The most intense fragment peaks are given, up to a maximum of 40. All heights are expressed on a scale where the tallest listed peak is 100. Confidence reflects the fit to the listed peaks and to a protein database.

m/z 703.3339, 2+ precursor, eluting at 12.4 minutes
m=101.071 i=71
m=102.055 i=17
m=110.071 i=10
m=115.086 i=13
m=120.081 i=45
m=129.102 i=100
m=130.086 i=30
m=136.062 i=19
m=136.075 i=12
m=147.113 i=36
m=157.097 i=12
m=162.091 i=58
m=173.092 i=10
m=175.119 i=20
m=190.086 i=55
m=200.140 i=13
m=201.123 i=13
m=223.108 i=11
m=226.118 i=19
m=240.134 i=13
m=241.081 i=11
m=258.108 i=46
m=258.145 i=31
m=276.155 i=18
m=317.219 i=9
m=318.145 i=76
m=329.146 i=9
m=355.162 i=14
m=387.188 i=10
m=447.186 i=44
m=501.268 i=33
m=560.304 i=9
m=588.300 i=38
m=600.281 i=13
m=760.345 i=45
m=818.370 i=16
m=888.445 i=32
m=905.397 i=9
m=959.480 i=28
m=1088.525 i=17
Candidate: (ac)-FQEAKGDSPQEK
Confidence: 99%
Lower-ranked matches: none
Precursor mass error: +0.8 ppm | Cleavages seen: 9 of 11 | Source protein: Transcription factor A, mitochondrial (TFAM, Q00059) | Protein's organism: Homo sapiens | Measured neutral mass: 1404.653 Da | Order taken from the database: G6-D7, P9-Q10
What each peak is: [(101.071, "imm(Q)"), (102.055, "imm(E)"), (120.081, "imm(F)"), (129.102, "y1-H2O"), (130.086, "y1-NH3"), (147.113, "y1"), (162.091, "a1"), (190.086, "b1"), (200.140, "internal-AK"), (226.118, "internal-PQ"), (258.108, "internal-QE"), (258.145, "y2-H2O"), (276.155, "y2"), (318.145, "b2"), (329.146, "internal-QEA"), (355.162, "internal-PQE"), (387.188, "y3-NH3"), (447.186, "b3"), (501.268, "y4"), (588.300, "y5"), (600.281, "y11-NH3²⁺"), (760.345, "y7"), (818.370, "b7"), (888.445, "y8"), (905.397, "b8"), (959.480, "y9"), (1088.525, "y10")]

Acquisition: In terms of species, the sample is from Homo sapiens. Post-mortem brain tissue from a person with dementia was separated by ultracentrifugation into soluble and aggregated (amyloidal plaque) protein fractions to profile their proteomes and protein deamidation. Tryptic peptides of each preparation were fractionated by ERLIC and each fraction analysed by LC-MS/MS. Recorded for this sample: run type: fraction series; material: post-mortem brain tissue; clinical group: dementia; fraction: ERLIC fraction 11. Cleaved with trypsin. Peptide fragmentation: HCD.